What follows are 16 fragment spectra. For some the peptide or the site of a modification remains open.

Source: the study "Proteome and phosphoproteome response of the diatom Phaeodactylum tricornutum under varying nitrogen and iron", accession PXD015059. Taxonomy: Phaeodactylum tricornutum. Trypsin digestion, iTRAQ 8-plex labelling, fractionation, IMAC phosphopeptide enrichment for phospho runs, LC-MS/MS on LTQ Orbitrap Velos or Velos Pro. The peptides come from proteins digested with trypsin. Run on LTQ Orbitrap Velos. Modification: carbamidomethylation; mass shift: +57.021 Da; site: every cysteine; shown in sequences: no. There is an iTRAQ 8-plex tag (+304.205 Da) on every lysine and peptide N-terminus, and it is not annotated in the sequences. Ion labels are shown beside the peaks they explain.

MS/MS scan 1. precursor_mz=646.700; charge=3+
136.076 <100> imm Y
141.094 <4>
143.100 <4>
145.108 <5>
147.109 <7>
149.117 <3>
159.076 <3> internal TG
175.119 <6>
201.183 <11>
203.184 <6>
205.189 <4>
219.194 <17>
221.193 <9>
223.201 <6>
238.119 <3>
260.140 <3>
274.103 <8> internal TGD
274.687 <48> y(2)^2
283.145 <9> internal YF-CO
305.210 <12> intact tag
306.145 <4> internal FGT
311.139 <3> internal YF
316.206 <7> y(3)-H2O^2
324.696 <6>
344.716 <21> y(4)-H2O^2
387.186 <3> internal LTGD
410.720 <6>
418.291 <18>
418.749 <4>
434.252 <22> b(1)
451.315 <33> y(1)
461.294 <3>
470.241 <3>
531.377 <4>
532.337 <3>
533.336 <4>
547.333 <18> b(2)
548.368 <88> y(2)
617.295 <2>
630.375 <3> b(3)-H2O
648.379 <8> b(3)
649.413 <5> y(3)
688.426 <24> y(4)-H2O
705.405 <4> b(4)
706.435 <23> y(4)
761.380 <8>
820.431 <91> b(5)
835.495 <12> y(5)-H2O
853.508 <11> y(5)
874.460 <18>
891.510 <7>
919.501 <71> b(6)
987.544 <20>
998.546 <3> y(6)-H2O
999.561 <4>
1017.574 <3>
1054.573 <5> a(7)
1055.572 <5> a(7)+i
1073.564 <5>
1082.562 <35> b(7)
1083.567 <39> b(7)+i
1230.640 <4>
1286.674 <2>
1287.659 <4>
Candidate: ELTGDVYFGTPK as its M+3 isotope (0.99)
PTMs: only the fixed ones
Elemental formula: C75[13C]14H139N19[15N]2O26
Intensity explained: 77%
Observed mass: 1937.078 Da (M+3 peak)

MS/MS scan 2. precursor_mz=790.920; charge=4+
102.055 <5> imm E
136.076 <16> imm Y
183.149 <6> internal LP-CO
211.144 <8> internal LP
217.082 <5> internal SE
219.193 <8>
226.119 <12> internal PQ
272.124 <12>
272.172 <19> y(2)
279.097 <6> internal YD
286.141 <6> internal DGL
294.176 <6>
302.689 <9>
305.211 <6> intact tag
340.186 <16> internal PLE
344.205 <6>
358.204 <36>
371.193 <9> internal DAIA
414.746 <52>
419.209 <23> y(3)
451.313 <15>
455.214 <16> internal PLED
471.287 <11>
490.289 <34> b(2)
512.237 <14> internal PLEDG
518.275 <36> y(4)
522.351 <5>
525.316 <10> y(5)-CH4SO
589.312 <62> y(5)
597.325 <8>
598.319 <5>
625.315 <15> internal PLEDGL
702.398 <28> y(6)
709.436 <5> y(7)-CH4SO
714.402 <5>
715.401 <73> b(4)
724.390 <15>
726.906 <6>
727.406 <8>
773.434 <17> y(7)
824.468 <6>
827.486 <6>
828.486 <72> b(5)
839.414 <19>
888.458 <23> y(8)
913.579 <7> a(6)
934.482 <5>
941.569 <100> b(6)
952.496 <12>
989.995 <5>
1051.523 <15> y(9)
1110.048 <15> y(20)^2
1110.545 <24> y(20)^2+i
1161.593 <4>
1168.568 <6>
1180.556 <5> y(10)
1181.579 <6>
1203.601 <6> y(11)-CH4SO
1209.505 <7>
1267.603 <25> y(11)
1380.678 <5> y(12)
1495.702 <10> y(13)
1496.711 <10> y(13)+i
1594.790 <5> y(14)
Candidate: NAPQLLPLEDGLVDISEYDAIAVM[Oxidation]PR as its M+1 isotope (0.99)
PTMs: oxidation on M24
Elemental formula: C133[13C]7H227N34[15N]O45S
Intensity explained: 73%
Observed mass: 3159.651 Da (M+1 peak)

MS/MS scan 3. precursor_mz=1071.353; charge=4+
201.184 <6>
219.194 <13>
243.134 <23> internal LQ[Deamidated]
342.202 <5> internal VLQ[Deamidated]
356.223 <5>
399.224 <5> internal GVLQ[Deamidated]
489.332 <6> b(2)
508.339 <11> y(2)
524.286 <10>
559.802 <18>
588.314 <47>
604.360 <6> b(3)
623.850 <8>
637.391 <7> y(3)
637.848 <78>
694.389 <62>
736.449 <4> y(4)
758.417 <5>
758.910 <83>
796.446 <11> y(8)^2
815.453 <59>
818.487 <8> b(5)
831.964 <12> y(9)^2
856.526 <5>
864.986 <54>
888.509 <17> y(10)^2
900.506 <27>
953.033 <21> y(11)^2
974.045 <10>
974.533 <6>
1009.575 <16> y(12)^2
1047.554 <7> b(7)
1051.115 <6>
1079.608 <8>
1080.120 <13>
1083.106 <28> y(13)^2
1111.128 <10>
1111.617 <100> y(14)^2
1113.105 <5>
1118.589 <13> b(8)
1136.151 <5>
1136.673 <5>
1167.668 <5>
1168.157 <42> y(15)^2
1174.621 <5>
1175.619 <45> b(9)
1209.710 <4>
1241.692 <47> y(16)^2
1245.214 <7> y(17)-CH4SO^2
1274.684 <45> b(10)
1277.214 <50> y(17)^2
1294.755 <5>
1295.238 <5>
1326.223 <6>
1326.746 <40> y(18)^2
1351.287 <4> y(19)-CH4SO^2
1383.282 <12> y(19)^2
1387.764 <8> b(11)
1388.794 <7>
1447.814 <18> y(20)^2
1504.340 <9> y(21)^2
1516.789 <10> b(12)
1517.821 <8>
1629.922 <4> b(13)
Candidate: ALDTINDAGVLQ[Deamidated]IVAFIGFLELAFM[Oxidation]KEVEGK as its M+1 isotope (0.90)
PTMs: deamidation on Q12 and oxidation on M25
Elemental formula: C176[13C]21H318N43[15N]3O56S
Intensity explained: 52%
Observed mass: 4281.383 Da (M+1 peak)

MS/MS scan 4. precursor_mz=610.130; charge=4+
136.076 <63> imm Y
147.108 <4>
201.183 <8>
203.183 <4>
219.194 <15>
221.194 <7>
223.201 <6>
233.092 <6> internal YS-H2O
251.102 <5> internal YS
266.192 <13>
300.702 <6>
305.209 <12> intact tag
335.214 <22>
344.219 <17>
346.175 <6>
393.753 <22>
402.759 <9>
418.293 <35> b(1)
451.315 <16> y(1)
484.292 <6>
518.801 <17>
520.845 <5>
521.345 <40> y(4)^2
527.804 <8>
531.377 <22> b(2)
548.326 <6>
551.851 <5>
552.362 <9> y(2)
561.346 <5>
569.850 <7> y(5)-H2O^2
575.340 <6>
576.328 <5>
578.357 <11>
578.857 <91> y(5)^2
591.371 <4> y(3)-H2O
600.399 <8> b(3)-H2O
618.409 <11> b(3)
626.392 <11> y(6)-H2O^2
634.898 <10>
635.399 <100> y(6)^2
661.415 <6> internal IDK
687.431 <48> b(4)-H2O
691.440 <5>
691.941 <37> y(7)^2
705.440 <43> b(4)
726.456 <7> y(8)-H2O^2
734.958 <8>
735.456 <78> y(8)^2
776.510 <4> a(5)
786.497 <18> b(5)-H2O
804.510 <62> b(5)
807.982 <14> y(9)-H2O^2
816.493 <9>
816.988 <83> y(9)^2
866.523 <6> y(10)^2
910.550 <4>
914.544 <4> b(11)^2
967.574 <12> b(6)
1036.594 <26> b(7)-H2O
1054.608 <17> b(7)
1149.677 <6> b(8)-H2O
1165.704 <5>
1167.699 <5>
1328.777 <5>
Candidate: ILSSVYSLIDKGTK as its M+1 isotope (0.99)
PTMs: only the fixed ones
Elemental formula: C90[13C]21H190N25[15N]3O31
Intensity explained: 77%
Observed mass: 2436.491 Da (M+1 peak)

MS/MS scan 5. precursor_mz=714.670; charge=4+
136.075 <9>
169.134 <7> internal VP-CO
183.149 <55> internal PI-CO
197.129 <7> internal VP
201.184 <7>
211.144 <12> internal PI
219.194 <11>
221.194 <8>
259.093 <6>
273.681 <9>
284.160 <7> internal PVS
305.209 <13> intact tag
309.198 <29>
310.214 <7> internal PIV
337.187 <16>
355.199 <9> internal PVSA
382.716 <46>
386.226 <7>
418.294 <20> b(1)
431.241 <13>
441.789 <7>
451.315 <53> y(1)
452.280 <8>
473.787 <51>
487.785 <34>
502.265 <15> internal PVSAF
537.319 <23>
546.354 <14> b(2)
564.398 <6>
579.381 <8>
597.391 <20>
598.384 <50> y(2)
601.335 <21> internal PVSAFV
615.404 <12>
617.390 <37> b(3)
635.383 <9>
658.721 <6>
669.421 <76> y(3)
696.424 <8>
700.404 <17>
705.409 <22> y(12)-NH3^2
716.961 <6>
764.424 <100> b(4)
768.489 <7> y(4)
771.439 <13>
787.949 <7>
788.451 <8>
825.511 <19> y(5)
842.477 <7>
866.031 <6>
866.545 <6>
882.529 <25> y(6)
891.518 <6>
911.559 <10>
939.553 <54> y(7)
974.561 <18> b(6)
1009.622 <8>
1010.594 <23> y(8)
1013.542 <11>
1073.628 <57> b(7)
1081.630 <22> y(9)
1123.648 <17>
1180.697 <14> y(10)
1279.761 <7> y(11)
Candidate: IQAM[Oxidation]PIVPVSAFVVAAGGGVAFK as its M+2 isotope (0.99)
PTMs: oxidation on M4
Elemental formula: C119[13C]14H217N31[15N]2O33S
Intensity explained: 62%
Observed mass: 2854.651 Da (M+2 peak)

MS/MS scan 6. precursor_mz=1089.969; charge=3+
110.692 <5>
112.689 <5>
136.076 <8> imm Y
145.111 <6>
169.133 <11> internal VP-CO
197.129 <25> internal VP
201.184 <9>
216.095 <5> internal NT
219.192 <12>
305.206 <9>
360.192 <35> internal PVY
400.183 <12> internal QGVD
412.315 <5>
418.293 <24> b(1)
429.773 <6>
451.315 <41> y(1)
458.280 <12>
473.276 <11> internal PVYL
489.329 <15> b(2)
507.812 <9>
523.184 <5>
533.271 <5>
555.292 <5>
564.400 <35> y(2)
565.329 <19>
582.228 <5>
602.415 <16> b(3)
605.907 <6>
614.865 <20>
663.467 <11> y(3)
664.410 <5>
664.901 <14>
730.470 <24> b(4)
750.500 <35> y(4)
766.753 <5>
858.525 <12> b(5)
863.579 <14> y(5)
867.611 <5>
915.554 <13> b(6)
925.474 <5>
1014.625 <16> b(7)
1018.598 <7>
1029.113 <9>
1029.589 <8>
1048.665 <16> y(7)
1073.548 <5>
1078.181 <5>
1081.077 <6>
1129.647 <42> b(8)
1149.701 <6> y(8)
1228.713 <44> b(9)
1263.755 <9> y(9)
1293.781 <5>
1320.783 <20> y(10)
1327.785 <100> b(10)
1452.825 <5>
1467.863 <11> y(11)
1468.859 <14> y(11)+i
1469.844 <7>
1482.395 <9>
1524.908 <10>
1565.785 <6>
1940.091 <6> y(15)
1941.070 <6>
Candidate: LALQQGVDVVPVYLFGNTNALSVLK as its M+1 isotope (0.99)
PTMs: only the fixed ones
Elemental formula: C137[13C]14H248N36[15N]2O41
Intensity explained: 71%
Observed mass: 3266.885 Da (M+1 peak)

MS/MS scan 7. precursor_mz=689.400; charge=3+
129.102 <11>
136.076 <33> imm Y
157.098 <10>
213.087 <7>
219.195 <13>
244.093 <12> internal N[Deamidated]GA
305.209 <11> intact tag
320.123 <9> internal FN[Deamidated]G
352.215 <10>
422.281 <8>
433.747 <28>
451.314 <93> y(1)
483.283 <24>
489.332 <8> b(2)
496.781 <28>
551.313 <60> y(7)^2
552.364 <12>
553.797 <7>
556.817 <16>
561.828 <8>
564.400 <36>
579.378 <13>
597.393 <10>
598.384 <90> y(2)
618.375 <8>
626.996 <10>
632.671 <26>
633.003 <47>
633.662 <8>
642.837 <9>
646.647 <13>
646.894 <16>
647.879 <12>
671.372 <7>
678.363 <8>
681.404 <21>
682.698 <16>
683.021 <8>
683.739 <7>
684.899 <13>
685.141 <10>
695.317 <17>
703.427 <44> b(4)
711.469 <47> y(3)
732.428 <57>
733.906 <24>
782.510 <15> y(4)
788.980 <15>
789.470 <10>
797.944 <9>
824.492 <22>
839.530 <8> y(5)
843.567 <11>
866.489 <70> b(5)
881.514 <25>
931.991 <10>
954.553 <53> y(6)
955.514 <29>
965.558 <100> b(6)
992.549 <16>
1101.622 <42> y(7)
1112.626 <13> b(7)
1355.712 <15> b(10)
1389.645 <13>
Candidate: AIVDYVFN[Deamidated]GALFK (0.99)
PTMs: deamidation on N8
Elemental formula: C85[13C]14H152N20[15N]2O25
Intensity explained: 50%
Observed mass: 2065.178 Da

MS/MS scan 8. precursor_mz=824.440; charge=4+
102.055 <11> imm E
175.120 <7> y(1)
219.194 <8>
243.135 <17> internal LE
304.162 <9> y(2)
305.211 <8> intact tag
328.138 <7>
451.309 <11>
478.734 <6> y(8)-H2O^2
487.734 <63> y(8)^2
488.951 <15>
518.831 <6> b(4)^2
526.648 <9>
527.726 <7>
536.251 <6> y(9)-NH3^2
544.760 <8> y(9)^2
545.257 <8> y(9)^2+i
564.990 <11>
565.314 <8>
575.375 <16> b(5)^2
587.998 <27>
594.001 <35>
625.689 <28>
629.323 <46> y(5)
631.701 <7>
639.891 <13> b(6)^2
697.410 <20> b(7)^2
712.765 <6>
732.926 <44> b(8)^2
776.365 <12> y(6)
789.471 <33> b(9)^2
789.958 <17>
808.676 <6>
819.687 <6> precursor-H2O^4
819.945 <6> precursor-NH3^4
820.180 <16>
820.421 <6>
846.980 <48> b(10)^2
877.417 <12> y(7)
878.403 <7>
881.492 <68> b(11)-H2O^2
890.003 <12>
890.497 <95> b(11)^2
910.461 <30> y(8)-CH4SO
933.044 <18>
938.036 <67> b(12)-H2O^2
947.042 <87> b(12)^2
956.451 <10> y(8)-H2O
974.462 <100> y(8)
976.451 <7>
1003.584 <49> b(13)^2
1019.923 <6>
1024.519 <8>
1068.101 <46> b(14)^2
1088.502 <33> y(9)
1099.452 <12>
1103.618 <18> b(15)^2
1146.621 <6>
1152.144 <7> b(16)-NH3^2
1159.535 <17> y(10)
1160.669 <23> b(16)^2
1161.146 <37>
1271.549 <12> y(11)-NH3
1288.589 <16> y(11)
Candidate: ADKLLEDAIDSLLEANPTM[Oxidation]PVEER as its M+1 isotope (0.98)
PTMs: oxidation on M19
Elemental formula: C128[13C]14H237N35[15N]2O49S
Intensity explained: 76%
Observed mass: 3293.731 Da (M+1 peak)

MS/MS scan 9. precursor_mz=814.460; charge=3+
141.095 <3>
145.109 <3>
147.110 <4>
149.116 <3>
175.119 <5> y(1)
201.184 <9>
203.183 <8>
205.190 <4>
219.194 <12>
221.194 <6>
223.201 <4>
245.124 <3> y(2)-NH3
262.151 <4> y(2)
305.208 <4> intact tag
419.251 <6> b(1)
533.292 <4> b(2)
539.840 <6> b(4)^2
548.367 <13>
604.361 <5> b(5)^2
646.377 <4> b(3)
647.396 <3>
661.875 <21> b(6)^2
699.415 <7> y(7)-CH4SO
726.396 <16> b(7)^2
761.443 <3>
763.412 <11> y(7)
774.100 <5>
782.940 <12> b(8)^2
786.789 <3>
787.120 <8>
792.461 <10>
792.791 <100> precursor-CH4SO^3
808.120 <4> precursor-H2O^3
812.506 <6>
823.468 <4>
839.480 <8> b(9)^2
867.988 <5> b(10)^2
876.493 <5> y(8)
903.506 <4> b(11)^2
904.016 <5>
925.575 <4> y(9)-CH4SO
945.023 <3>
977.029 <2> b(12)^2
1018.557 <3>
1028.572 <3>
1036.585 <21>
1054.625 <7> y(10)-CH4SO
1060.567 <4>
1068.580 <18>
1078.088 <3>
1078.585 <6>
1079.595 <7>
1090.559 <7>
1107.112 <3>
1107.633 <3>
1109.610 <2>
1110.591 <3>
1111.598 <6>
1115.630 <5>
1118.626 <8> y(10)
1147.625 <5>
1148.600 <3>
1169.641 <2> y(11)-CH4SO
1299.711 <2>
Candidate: NNLKEDELIGAM[Oxidation]IISR as its M+1 isotope (0.99)
PTMs: oxidation on M12
Elemental formula: C91[13C]14H182N28[15N]2O33S
Intensity explained: 54%
Observed mass: 2440.358 Da (M+1 peak)

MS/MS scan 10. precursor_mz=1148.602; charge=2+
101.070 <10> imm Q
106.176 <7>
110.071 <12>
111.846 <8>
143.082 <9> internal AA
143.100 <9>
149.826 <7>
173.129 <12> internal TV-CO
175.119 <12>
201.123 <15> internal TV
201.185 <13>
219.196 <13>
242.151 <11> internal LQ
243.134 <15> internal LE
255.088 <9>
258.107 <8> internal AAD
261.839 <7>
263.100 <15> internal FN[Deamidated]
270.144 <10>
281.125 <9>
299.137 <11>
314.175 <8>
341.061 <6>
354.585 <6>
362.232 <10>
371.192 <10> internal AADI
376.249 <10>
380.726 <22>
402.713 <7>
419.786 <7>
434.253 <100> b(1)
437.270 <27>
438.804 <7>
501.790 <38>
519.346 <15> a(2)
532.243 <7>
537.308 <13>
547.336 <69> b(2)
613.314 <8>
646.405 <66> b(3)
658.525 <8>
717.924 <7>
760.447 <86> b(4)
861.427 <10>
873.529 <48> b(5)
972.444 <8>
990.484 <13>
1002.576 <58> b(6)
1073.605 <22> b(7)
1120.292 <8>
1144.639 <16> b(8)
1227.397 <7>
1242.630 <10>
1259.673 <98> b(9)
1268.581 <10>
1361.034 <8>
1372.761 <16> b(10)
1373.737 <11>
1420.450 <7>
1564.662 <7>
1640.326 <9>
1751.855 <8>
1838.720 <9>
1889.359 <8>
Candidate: ELVNLEAADILQSTVFN[Deamidated]N as its M+1 isotope (0.45); ELVNLEAADILQSTVFNN[Deamidated] as its M+1 isotope (0.35); ELVNLEAADILQ[Deamidated]STVFNN as its M+1 isotope (0.05)
Observed mass: 2295.189 Da (M+1 peak)

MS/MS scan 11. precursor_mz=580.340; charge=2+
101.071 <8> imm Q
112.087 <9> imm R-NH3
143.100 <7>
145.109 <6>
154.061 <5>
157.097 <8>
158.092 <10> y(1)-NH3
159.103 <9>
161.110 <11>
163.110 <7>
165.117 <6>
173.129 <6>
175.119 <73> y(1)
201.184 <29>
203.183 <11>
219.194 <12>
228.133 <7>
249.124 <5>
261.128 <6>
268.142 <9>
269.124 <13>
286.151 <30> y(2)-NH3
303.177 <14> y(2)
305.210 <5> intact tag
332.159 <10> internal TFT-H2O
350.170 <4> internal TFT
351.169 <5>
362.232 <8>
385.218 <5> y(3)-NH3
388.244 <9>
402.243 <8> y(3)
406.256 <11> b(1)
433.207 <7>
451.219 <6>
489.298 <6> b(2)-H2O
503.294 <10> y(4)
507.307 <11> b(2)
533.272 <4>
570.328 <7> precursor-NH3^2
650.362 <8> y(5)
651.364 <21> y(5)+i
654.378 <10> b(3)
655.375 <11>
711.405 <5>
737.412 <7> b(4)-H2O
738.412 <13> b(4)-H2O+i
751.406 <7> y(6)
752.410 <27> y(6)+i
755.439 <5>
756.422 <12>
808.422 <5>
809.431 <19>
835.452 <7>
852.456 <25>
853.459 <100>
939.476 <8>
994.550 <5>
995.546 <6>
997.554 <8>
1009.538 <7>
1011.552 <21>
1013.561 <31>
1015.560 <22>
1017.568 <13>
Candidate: TTFTVQR as its M+3 isotope (0.99)
PTMs: only the fixed ones
Elemental formula: C44[13C]7H85N14[15N]O15
Intensity explained: 38%
Observed mass: 1158.665 Da (M+3 peak)

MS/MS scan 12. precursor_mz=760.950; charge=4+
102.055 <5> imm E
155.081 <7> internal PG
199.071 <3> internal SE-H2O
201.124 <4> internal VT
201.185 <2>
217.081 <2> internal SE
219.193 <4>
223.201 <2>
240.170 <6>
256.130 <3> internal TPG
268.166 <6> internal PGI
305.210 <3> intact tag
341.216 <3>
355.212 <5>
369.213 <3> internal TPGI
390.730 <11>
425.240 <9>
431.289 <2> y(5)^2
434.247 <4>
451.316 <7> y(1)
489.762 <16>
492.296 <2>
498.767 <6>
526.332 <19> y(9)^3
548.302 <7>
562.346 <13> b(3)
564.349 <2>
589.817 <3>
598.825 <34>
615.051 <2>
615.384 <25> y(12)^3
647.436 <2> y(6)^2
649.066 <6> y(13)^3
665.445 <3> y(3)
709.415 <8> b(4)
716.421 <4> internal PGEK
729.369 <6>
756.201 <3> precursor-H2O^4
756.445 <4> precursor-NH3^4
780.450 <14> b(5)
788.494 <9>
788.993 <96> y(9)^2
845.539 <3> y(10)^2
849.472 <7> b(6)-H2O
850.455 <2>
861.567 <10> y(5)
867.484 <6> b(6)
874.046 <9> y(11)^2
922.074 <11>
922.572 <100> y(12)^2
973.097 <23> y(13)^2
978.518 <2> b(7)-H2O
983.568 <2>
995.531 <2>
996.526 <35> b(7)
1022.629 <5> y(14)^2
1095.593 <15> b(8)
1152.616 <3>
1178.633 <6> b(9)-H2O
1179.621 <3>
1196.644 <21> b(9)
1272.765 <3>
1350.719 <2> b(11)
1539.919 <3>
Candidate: TGVFASEVTPGIPGEKPVTIK as its M+1 isotope (0.99)
PTMs: only the fixed ones
Elemental formula: C118[13C]21H231N32[15N]3O39
Intensity explained: 75%
Observed mass: 3039.771 Da (M+1 peak)

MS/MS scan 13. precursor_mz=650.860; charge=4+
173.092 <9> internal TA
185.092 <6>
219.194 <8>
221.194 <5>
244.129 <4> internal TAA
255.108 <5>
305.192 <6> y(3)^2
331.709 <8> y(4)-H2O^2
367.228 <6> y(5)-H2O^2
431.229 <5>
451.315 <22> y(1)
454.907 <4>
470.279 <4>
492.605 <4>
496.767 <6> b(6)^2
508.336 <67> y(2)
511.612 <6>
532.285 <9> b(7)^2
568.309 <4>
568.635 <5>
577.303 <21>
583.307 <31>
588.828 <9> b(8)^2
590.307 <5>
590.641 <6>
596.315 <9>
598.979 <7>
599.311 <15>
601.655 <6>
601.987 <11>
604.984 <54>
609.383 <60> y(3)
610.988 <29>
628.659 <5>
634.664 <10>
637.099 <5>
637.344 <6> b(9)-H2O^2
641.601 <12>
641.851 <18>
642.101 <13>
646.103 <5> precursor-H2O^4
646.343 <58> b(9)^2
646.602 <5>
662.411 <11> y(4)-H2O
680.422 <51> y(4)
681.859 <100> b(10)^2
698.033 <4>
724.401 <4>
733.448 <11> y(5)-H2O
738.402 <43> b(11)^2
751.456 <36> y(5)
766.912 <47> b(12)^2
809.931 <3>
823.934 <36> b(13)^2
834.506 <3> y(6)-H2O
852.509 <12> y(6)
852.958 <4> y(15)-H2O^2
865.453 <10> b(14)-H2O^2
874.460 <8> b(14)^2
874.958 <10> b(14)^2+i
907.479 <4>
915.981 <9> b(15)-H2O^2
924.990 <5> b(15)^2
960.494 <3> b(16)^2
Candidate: VRDTTDALDALGNTTAATGK as its M+1 isotope (0.99)
PTMs: only the fixed ones
Elemental formula: C95[13C]14H187N31[15N]2O39
Intensity explained: 67%
Observed mass: 2599.411 Da (M+1 peak)

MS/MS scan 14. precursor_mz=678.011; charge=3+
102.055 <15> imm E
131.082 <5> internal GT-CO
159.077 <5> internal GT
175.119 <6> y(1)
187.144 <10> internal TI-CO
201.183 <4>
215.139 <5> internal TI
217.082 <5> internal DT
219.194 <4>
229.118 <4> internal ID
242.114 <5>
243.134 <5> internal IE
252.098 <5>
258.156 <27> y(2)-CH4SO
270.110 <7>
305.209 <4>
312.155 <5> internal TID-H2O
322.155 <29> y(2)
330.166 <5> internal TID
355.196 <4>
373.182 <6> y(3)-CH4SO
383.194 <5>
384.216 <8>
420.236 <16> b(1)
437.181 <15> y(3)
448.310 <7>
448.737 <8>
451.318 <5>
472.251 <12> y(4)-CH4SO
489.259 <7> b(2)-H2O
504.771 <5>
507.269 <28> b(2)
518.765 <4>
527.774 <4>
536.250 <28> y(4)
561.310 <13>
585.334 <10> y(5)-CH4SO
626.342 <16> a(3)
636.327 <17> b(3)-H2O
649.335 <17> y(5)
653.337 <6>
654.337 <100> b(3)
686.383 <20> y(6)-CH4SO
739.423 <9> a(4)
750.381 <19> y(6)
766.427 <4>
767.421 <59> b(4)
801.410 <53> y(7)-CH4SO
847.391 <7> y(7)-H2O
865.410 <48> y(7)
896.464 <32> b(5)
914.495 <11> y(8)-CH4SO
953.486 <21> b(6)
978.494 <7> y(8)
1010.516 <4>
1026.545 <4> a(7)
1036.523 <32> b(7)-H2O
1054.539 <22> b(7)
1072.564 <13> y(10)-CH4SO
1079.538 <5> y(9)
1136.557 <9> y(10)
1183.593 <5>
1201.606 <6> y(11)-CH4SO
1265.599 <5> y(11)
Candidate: DSFIEGTIDTLVN[Deamidated]M[Oxidation]R (0.99)
PTMs: deamidation on N13 and oxidation on M14
Elemental formula: C80[13C]7H142N21[15N]O31S
Intensity explained: 88%
Observed mass: 2031.011 Da

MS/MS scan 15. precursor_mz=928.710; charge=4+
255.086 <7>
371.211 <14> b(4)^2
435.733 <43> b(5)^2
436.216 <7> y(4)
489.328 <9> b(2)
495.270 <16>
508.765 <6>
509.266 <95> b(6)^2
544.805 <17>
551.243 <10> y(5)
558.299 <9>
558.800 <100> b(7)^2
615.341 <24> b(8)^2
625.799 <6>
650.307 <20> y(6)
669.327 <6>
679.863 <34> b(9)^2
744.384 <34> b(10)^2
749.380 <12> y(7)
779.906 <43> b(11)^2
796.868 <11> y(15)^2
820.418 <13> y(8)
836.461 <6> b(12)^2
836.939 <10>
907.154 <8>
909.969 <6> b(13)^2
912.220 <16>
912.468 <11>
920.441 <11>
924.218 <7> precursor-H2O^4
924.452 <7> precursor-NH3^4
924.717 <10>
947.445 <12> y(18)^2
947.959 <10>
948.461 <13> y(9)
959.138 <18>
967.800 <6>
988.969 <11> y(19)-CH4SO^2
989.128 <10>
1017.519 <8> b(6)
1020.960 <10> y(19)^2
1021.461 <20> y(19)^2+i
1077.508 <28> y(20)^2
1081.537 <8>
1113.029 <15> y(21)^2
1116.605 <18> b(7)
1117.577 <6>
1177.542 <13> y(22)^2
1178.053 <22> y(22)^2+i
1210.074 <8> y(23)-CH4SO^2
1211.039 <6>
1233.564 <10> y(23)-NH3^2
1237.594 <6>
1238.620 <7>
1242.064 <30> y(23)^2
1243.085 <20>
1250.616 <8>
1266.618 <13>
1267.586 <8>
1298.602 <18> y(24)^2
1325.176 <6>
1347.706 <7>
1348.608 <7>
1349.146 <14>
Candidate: AIHDEFVIEEALM[Oxidation]TTVHAM[Dioxidation]TATQAVVDSSSR (0.85)
PTMs: oxidation on M13 and dioxidation on M19
Elemental formula: C150[13C]7H255N42[15N]O56S2
Intensity explained: 72%
Observed mass: 3710.811 Da

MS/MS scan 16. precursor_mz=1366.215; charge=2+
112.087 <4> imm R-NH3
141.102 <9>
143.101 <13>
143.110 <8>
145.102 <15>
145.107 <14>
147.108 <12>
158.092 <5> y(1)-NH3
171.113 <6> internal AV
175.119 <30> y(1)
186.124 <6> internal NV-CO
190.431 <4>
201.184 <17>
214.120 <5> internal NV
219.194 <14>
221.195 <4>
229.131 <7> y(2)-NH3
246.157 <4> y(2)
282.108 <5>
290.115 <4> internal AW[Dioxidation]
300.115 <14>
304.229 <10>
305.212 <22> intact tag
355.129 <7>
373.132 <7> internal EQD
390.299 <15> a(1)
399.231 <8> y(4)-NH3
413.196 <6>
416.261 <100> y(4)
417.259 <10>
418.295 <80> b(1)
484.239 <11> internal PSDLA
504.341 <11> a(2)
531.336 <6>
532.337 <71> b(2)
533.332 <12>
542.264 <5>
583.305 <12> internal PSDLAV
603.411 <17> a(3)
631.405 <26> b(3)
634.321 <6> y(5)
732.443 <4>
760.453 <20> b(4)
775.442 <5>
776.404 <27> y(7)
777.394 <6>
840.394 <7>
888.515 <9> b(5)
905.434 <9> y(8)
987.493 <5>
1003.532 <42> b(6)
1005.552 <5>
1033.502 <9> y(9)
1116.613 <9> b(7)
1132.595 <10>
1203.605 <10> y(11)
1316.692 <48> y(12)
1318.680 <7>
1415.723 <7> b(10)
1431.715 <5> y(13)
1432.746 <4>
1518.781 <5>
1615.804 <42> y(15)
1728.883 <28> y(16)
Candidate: INVEQDLPSDLAVQEAAW[Dioxidation]GLAR (0.90)
PTMs: dioxidation on W18
Elemental formula: C112[13C]7H191N32[15N]O40
Intensity explained: 75%
Observed mass: 2730.415 Da